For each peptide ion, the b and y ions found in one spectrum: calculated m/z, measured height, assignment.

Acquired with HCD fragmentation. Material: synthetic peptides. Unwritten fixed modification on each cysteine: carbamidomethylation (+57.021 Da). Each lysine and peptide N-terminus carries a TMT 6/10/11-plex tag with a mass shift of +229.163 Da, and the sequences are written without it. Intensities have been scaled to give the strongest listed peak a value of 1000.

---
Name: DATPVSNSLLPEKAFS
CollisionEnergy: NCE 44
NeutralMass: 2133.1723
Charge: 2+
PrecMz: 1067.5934
mzs: [345.197, 416.234, 517.282, 614.335, 681.413, 713.403, 800.435, 810.456, 907.509, 914.478, 1001.510, 1020.593, 1114.594, 1227.678]
intensities: [1000, 710, 610, 40, 90, 130, 60, 20, 200, 70, 80, 20, 30, 10]
annotation: ["b1", "b2", "b3", "b4", "y4", "b5", "b6", "y5", "y6", "b7", "b8", "y7", "b9", "b10"]

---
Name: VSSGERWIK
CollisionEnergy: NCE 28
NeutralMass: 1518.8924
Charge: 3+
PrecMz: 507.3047
mzs: [245.184, 329.239, 376.276, 416.271, 423.238, 489.360, 503.303, 509.306, 516.277, 552.822, 560.324, 572.819, 596.338, 675.439, 689.367]
intensities: [30, 190, 1000, 390, 590, 600, 110, 60, 80, 70, 210, 90, 310, 430, 320]
annotation: ["y2^2", "b1", "y1", "b2", "b6^2", "y2", "b3", "y6^2", "b7^2", "y7^2", "b4", "b8^2", "y8^2", "y3", "b5"]

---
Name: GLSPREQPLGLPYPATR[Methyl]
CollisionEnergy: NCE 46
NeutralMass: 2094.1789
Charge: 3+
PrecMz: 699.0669
mzs: [189.135, 229.640, 287.192, 290.182, 361.219, 370.734, 400.276, 435.256, 458.272, 487.308, 499.285, 547.811, 604.353, 621.336, 632.864, 689.406, 718.388, 737.933, 740.462, 804.946, 831.472, 869.504, 888.494, 997.563, 1001.578, 1098.631, 1264.721, 1377.805]
intensities: [970, 30, 230, 60, 60, 140, 390, 60, 390, 1000, 300, 90, 130, 100, 940, 410, 520, 130, 30, 50, 40, 90, 170, 40, 50, 230, 90, 40]
annotation: ["y1", "y4^2", "b1", "y2", "y3", "b5^2", "b2", "b6^2", "y4", "b3", "b7^2", "b8^2", "b9^2", "y5", "b10^2", "b11^2", "y6", "b12^2", "b5", "y14^2", "y7", "b6", "y8", "b7", "y9", "y10", "b10", "b11"]

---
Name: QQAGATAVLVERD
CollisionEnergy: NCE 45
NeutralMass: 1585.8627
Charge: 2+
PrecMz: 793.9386
mzs: [290.146, 358.229, 486.287, 518.257, 557.324, 614.346, 631.341, 685.383, 730.409, 786.431, 857.468, 902.494, 956.536, 1030.553, 1069.620, 1101.590, 1297.731]
intensities: [440, 1000, 490, 80, 330, 370, 130, 410, 100, 430, 640, 80, 240, 110, 70, 130, 80]
annotation: ["y2", "b1", "b2", "y4", "b3", "b4", "y5", "b5", "y6", "b6", "b7", "y8", "b8", "y10", "b9", "y11", "b11"]